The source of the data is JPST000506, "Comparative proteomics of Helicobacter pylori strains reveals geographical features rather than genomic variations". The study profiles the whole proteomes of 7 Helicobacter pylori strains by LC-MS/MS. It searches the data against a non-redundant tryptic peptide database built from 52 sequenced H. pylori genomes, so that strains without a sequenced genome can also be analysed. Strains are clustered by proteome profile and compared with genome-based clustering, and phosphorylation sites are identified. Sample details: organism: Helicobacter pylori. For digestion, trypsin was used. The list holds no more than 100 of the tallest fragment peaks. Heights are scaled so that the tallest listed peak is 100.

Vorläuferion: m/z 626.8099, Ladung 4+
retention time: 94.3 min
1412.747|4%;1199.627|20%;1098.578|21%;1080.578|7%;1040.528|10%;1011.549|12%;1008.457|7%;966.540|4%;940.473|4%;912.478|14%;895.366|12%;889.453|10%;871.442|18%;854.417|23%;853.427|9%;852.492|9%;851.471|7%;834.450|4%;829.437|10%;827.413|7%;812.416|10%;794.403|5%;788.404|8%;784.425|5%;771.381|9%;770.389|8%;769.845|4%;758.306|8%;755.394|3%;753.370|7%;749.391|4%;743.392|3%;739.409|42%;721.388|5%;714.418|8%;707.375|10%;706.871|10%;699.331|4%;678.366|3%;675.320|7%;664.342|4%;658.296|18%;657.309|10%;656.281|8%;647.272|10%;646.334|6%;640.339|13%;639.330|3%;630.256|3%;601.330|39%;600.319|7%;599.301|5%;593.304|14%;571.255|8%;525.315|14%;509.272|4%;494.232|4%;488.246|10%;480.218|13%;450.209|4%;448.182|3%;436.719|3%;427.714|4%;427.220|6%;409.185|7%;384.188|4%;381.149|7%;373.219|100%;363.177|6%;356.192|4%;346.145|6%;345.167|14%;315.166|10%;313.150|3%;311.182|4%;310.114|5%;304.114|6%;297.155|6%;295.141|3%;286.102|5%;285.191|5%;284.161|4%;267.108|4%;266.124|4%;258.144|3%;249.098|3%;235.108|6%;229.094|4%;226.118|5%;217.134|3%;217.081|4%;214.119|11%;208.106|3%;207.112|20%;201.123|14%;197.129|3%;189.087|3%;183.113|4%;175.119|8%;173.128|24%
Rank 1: AYEHEQHISESINNIVDH(cam)AIK - leaning
Observed mass: 2503.210 Da
Peak identities:
a2 207.112
y5+++ 214.119
b2 235.108
internal SES-H2O 286.102
internal SIN-H2O 297.155
internal SES 304.114
internal SIN 315.166
b3-H2O 346.145
internal DH(cam)A 381.149
internal VDH(cam) 409.185
b7++ 448.182
internal VDH(cam)A 480.218
internal DH(cam)AI 494.232
y4 525.315
b5 630.256
y5 640.339
b11-H2O++ 647.272
b11++ 656.281
y6-H2O 721.388
y6 739.409
b6 758.306
b13++ 769.845
y7 852.492
b7 895.366
y8 966.540
b8 1008.457
y9 1080.578